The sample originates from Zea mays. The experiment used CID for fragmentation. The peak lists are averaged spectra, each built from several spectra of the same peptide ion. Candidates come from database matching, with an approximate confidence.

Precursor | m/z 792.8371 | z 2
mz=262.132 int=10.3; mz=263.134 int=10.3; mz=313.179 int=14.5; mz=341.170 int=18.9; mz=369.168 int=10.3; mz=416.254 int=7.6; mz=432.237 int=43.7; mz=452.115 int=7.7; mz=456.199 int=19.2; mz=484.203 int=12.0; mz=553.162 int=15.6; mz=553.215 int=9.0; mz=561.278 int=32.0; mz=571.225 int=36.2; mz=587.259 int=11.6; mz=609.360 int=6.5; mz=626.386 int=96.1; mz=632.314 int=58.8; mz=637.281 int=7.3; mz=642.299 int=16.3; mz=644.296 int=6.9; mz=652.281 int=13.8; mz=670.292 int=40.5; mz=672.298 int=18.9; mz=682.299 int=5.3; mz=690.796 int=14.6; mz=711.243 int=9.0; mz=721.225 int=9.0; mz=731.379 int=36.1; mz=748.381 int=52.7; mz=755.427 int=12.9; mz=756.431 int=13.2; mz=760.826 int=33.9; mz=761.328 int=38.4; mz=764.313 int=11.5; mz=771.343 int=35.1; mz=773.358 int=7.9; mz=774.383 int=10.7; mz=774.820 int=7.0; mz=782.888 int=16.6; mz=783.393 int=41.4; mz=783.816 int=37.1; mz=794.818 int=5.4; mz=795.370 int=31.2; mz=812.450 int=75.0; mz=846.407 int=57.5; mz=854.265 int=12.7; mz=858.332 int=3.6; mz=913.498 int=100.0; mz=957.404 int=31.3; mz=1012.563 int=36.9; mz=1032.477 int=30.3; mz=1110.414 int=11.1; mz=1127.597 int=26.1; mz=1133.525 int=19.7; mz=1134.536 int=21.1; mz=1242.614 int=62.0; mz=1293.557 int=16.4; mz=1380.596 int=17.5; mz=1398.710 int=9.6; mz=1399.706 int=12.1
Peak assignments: y2 +DK (262.132), y4 +AV (432.237), y5 +E (561.278), y6 +A (632.314), y7 +V (731.379), y8 +D (846.407), y9 +W (1032.477), y10 +T (1133.525), y11 +C[+57.0215] (1293.557), y12 +S (1380.596), y12(2+) (690.796), y13(2+) +M[+15.9949] (764.313), b4 (452.115), b5 +T (553.162), b7 +WD (854.265), b6-H2O (721.225), parent-CH4SO(2+) (760.826), parent-H2O(2+) (783.816), parent-CH4SO(2+) 13C (761.328), y10 13C (1134.536)
Match: GM[+15.9949]SC[+57.0215]TWDVAEAVDK
Confidence: firm
Formula: C65H101N17O25S2; Matched intensity: 35%; Bonds covered: 11 of 13; Order not fixed by the main ion series: A11-V12, D13-K14